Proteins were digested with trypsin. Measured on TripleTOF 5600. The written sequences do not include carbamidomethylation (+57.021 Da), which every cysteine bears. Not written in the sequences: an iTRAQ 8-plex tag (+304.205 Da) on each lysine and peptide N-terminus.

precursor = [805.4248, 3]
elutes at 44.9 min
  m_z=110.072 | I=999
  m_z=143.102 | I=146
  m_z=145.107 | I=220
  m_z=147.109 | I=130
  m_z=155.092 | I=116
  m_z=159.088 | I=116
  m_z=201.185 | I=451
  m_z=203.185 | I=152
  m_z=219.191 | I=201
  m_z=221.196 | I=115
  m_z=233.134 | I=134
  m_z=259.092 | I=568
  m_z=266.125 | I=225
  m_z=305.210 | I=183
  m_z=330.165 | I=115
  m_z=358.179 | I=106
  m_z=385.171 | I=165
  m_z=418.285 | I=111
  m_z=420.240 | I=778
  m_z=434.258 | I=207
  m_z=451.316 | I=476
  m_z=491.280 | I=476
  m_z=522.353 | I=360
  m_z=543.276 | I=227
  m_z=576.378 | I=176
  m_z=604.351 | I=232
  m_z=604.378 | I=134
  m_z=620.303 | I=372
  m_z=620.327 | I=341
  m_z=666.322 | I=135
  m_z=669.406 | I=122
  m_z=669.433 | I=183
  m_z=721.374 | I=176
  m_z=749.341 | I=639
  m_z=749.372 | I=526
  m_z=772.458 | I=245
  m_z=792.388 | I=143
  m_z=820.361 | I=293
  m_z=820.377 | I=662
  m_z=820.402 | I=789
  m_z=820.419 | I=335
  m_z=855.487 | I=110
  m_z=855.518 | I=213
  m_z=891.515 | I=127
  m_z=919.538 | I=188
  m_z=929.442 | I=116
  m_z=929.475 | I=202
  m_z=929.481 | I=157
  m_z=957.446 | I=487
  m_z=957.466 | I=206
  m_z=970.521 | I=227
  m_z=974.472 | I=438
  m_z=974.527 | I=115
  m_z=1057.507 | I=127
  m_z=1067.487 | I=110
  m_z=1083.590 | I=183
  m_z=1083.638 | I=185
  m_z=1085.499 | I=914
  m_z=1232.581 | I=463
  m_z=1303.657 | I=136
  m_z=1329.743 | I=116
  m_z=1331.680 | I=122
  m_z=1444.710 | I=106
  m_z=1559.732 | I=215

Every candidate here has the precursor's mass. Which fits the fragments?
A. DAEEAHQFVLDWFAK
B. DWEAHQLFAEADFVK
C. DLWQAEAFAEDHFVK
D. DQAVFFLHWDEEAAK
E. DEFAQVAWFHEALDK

A
The matched b and y ions number 17 for A, 4 for B, 2 for C, 3 for D and 2 for E.

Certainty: 99%
Annotated peaks: [(110.072, "imm. H"), (1085.499, "b(7)"), (820.402, "b(5)"), (420.240, "b(1)"), (259.092, "internal EE"), (749.372, "b(4)"), (491.280, "b(2)"), (451.316, "y(1)"), (1232.581, "b(8)"), (522.353, "y(2)"), (620.327, "b(3)"), (970.521, "y(5)"), (266.125, "internal HQ"), (855.518, "y(4)"), (957.466, "b(6)"), (669.433, "y(3)"), (305.210, "whole tag"), (1303.657, "a(9)"), (666.322, "b(9)++"), (1331.680, "b(9)"), (1329.743, "y(8)"), (1067.487, "b(7)-H2O"), (1444.710, "b(10)")]